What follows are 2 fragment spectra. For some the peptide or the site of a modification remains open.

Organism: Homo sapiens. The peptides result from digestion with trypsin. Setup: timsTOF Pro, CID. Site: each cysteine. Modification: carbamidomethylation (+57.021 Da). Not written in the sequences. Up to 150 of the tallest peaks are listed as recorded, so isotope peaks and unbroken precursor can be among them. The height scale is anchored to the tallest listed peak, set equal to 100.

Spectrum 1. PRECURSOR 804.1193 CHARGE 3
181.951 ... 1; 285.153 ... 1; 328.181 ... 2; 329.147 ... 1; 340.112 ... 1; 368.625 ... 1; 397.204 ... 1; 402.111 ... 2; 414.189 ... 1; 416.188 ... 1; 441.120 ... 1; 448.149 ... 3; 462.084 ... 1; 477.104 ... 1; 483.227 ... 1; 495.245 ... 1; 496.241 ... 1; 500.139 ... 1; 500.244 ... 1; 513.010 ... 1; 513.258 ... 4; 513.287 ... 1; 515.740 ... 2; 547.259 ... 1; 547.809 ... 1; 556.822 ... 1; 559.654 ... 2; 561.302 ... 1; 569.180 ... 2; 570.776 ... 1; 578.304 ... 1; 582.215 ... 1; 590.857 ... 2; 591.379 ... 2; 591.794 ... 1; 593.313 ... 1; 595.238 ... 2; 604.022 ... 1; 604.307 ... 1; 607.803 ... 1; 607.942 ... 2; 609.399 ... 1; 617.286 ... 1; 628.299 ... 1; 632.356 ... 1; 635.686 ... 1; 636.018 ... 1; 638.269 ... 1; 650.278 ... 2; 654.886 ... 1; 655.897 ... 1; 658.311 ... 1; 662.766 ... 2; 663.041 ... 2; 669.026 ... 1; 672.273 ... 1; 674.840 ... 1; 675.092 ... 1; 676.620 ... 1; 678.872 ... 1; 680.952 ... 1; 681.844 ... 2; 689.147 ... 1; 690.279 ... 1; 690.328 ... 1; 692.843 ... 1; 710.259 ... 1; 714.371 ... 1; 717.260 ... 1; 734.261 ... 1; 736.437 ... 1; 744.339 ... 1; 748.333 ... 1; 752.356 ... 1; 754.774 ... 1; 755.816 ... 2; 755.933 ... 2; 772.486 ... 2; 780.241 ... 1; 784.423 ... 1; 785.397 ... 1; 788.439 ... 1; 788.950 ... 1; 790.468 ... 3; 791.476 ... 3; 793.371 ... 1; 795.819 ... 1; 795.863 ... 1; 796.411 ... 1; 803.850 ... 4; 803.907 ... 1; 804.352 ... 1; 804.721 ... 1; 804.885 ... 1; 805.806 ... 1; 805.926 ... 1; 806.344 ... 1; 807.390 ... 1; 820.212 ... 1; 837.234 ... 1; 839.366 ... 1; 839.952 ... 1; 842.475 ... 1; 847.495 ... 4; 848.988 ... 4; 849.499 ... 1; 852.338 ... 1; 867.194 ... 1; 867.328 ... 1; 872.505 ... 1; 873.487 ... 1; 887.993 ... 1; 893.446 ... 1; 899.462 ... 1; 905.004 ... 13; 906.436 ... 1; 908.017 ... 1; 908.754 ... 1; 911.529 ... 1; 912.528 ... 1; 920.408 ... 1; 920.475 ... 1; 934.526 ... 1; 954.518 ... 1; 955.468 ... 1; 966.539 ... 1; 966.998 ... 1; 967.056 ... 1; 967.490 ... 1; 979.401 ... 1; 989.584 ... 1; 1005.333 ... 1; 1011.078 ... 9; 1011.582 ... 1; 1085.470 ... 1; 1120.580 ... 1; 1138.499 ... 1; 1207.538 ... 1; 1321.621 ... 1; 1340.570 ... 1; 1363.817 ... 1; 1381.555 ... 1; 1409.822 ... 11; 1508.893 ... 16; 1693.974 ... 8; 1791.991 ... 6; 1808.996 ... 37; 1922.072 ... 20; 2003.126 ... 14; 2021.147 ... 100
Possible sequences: none found

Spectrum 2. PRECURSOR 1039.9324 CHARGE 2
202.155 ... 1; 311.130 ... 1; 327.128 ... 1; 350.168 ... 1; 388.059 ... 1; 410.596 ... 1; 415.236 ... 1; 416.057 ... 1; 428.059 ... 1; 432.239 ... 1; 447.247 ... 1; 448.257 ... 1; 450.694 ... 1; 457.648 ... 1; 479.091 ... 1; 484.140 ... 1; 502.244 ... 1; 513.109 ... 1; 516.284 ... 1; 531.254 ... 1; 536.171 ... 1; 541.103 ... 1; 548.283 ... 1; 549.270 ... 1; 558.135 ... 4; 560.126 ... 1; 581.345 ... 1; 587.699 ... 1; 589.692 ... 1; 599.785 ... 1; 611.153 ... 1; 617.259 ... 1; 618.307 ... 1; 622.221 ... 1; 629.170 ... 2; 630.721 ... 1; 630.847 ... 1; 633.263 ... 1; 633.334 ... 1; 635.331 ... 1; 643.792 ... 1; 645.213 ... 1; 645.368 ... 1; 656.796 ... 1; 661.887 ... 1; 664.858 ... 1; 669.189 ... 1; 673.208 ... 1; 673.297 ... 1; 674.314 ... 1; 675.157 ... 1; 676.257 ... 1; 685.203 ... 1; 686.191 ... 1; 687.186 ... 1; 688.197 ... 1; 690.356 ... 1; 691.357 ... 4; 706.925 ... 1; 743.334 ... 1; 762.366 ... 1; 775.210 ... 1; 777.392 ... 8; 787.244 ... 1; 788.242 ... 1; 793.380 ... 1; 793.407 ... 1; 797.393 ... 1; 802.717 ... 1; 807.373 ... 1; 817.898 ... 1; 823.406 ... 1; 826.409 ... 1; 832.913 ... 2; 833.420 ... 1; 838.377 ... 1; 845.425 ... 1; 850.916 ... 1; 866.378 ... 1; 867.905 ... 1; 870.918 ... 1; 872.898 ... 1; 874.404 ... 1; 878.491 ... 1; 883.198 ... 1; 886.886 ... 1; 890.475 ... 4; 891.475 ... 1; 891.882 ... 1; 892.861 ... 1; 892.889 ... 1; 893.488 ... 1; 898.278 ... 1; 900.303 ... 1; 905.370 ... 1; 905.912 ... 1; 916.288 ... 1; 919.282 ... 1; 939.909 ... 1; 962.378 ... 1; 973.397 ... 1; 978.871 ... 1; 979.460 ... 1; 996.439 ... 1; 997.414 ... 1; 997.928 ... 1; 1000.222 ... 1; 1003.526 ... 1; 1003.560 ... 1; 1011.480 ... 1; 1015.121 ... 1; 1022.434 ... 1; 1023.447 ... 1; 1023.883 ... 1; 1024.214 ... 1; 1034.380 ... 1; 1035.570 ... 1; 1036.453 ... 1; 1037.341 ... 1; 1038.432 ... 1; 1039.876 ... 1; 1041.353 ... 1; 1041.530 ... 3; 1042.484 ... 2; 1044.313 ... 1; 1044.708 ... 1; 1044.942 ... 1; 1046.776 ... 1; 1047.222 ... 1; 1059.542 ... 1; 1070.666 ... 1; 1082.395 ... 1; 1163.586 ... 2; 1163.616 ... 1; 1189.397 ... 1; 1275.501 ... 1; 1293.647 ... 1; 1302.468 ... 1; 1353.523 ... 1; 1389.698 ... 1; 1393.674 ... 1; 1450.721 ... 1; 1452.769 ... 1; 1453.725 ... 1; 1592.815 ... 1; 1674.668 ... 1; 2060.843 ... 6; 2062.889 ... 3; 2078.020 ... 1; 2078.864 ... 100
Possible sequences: no reliable match